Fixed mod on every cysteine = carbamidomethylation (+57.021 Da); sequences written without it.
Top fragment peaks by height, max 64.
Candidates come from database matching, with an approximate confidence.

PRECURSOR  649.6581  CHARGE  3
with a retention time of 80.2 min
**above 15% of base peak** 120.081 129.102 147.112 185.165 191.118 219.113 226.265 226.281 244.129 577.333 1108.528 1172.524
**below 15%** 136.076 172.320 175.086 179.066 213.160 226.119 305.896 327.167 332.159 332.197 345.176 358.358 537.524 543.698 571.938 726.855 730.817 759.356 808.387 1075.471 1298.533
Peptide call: AFIVTDKPLFDM(ox)GYADK - 90%
Mods: oxidation on M12 | Elemental formula: C90H135N19O27S | Mass error: +1.5 ppm | Intensity explained: 65% | Observed mass: 1945.952 Da | Order not shown by the fragments: A1-F2, V4-K7, L9-D16
Peak identities:
219.113 b2
129.102 y1-H2O
191.118 a2
120.081 F immonium
1172.524 y10
1108.528 y10-CH4SO
185.165 int(IV-CO)
244.129 y2-H2O
147.112 y1
213.160 int(IV)
136.076 Y immonium
332.197 b3
345.176 int(TDK)
808.387 y14²⁺
327.167 int(TDK-H2O)
1075.471 y9

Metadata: The study's record names Synechocystis sp. PCC 6803 and Chlamydomonas reinhardtii. Digitonin lysis, anti-VIPP1 (Protein A Dynabeads) or anti-FLAG M2 immunoprecipitation, SDS-PAGE, in-gel reduction, alkylation and trypsin digestion; nano-LC C18 with Orbitrap Exploris 480 FAIMS DDA or Orbitrap Astral DIA. Conditions of this sample: extract: co-immunoprecipitation eluate, in-gel trypsin digest. Digestion enzyme: trypsin. Fragmentation = HCD.